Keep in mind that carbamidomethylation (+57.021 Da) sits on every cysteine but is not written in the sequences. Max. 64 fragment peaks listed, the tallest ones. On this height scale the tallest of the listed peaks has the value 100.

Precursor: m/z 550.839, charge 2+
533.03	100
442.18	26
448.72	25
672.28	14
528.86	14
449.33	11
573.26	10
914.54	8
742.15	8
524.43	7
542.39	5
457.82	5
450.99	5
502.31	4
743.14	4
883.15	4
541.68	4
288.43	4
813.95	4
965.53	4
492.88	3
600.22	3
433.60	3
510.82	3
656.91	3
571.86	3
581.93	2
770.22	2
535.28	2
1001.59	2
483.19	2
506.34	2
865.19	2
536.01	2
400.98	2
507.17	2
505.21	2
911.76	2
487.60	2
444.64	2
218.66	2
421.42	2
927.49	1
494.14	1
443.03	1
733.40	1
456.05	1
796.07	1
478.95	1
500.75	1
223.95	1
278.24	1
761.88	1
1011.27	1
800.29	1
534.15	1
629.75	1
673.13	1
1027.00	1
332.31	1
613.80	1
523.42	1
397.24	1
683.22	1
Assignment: VSTAGLQILAK (near certain, 99%)
Elemental formula: C49H89N13O15
Calculated monoisotopic mass: 1099.6601 Da
Intensity explained: 15%
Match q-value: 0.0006
Protein's organism: Trichococcus patagoniensis
Measured neutral mass: 1099.663 Da
Peak assignments: y9-H2O(2+) = 448.72 | b6 = 528.86 | precursor-H2O(2+) = 541.68 | b7 = 656.91 | b8 = 770.22 | b9 = 883.15

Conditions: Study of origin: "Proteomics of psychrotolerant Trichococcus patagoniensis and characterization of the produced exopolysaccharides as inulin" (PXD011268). Organism of origin: Trichococcus patagoniensis. Enzyme used for proteolysis: trypsin. Data were collected with CID fragmentation on LTQ Orbitrap. Fragments were measured at unit resolution, so match them within 0.5 m/z.